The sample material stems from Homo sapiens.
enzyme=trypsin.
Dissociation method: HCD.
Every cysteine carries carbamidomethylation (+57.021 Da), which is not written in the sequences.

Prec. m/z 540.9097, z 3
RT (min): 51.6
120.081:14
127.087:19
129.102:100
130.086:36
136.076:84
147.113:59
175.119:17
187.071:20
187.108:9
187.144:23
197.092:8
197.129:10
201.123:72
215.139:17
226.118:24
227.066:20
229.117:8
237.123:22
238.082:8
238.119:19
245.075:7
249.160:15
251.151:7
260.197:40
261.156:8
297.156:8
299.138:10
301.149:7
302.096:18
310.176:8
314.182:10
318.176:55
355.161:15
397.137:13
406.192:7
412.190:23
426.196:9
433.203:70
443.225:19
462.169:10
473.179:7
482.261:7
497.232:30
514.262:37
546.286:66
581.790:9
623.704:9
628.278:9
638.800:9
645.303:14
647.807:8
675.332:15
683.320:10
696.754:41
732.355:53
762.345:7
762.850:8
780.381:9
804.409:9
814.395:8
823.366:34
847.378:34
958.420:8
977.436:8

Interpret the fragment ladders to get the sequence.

At charge 3+, a precursor m/z of 540.9097 gives a neutral mass of 1619.707 Da.

Starting from water plus a proton (19.018), the y series reads from the C-terminus:
y1 147.113: +128.095 = K
y2 261.156: +114.043 = N
y3 318.176: +57.020 = G
y4 433.203: +115.027 = D
y5 546.286: +113.083 = L/I
y6 675.332: +129.046 = E
y7 732.355: +57.023 = G
y8 847.378: +115.023 = D
End of the y ladder to MH+: 773.34 = an open gap

b fragments, read from the N-terminus, starting with one proton (1.007):
b 314.182: +313.175 = an open gap
b 443.225: +129.043 = E
b 514.262: +71.037 = A
b 645.303: +131.041 = M

From b 645.303, y 847.378 and the neutral mass: 129.04 = E

These steps get as far as (313.175 Da)EAMEDGELDGNK, leaving the gaps open. Read L as L or I.

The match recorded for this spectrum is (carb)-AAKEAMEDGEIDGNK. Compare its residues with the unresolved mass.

- (carb)-AAK: calculated 313.175, observed 313.175
Its calculated mass is 1619.710 Da, and the precursor gives 1619.707.

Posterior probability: 0.99
Peak labels: 129.102 = y1-H2O+, 433.203 = y4+, 546.286 = y5+, 147.113 = y1+, 318.176 = y3+, 732.355 = y7+, 514.262 = b5+, 130.086 = y1-NH3+, 847.378 = y8+, 497.232 = b5-NH3+, 443.225 = b4+, 302.096 = int(EDG), 675.332 = y6+, 645.303 = b6+, 314.182 = b3+, 628.278 = b6-NH3+, 426.196 = b4-NH3+, 261.156 = y2+, 958.420 = y9-H2O+, 297.156 = b3-NH3+, 301.149 = y3-NH3+